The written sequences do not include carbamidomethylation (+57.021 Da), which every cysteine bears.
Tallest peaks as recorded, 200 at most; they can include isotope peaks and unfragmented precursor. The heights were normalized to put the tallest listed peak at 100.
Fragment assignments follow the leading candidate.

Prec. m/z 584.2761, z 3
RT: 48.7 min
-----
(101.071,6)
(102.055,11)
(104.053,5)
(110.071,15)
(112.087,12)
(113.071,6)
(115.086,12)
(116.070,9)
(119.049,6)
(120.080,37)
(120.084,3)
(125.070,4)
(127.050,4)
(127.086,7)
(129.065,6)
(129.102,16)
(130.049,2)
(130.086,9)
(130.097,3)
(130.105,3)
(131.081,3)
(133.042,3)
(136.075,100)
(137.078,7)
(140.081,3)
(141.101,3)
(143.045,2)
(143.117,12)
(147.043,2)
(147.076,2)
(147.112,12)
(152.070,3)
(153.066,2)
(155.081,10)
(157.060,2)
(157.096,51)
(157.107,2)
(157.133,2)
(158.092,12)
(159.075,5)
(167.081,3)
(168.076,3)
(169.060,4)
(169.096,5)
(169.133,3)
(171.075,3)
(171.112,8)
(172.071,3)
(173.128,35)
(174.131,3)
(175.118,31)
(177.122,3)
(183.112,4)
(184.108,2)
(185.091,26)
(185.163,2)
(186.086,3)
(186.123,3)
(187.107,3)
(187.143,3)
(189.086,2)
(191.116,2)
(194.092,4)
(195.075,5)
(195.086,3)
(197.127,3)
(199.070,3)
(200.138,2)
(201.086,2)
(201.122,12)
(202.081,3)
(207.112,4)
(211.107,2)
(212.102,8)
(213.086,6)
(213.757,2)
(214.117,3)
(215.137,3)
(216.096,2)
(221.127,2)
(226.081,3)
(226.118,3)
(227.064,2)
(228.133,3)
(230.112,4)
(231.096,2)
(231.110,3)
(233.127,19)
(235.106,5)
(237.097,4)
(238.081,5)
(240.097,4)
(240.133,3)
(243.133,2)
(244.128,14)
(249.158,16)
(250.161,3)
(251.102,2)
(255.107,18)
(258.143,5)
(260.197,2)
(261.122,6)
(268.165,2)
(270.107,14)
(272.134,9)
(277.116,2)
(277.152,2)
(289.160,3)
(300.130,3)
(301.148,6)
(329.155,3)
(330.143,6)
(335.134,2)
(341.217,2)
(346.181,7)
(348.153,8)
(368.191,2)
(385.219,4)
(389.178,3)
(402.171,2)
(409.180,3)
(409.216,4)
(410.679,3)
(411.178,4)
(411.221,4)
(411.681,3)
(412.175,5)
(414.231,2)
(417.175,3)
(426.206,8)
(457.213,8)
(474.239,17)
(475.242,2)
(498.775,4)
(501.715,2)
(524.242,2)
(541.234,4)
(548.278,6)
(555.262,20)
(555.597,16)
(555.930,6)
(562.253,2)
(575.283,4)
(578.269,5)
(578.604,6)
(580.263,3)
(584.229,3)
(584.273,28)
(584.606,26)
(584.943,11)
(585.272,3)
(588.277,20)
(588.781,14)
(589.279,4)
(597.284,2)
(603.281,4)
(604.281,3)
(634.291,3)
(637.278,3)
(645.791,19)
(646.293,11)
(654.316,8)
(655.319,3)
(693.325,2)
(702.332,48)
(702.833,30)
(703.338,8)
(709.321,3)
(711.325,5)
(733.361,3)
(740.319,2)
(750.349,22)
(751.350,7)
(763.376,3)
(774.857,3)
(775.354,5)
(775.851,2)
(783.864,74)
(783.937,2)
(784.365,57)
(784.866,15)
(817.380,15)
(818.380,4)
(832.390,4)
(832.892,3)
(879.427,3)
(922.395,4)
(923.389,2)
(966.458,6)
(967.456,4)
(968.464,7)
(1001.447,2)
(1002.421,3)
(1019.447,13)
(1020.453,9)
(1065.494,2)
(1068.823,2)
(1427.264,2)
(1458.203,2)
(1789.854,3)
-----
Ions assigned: 175.118 [y1 +R], 289.160 [y2 +N], 346.181 [y3 +G], 474.239 [y4 +Q], 603.281 [y5 +E], 750.349 [y6 +F], 922.395 [y8 +GD], 1019.447 [y9 +P], 588.277 [y10^2 +R], 645.791 [y11^2 +D], 702.332 [y12^2 +L], 783.864 [y13^2 +Y], 832.390 [y14^2 +P], 555.262 [y14^3], 185.091 [b2 +SP], 348.153 [b3 +Y], 157.107 [y1-H2O], 158.092 [y1-NH3], 272.134 [y2-NH3], 329.155 [y3-NH3], 457.213 [y4-NH3], 1002.421 [y9-NH3], 501.715 [y9-NH3^2], 637.278 [y11-NH3^2], 693.325 [y12-H2O^2], 774.857 [y13-H2O^2], 775.354 [y13-NH3^2], 167.081 [b2-H2O], 330.143 [b3-H2O], 157.096 [a2], 578.269 [precursor-H2O^3], 584.273 [precursor^3], 127.086 [PG-CO internal], 155.081 [PG internal], 172.071 [GN internal], 186.086 [QG internal], 233.127 [PY-CO internal], 249.158 [YL-CO internal], 261.122 [PY internal], 270.107 [PGD internal], 277.116 [FE internal], 277.152 [YL internal], 300.130 [QGN internal], 385.219 [LDR internal], 417.175 [PGDF internal], 426.206 [DRPG internal], 548.278 [YLDR internal], 101.071 [imm. Q], 102.055 [imm. E], 112.087 [imm. R-NH3], 120.080 [imm. F], 136.075 [imm. Y], 137.078 [imm. Y M+1], 250.161 [YL-CO internal M+1], 475.242 [y4 M+1], 555.597 [y14^3 M+1], 555.930 [y14^3 M+2], 578.604 [precursor-H2O^3 M+1], 584.606 [precursor^3 M+1], 584.943 [precursor^3 M+2], 585.272 [precursor^3 M+3], 588.781 [y10^2 M+1], 589.279 [y10^2 M+2], 604.281 [y5 M+1], 646.293 [y11^2 M+1], 702.833 [y12^2 M+1], 703.338 [y12^2 M+2], 751.350 [y6 M+1], 775.851 [y13-NH3^2 M+1], 784.365 [y13^2 M+1], 784.866 [y13^2 M+2], 832.892 [y14^2 M+1], 1020.453 [y9 M+1]
Ranking:
- SPYLDRPGDFEQGNR (confidence 99%)
Precursor mass error: -0.3 ppm
Matched intensity: 64%
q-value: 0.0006
Species: Brugia malayi
Precursor neutral mass: 1749.806 Da

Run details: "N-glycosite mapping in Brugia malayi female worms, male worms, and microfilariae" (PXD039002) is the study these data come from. Organism: Brugia malayi. Enzymatic digestion was performed using trypsin. The mass spectrometer used was Q Exactive, with HCD as the fragmentation method.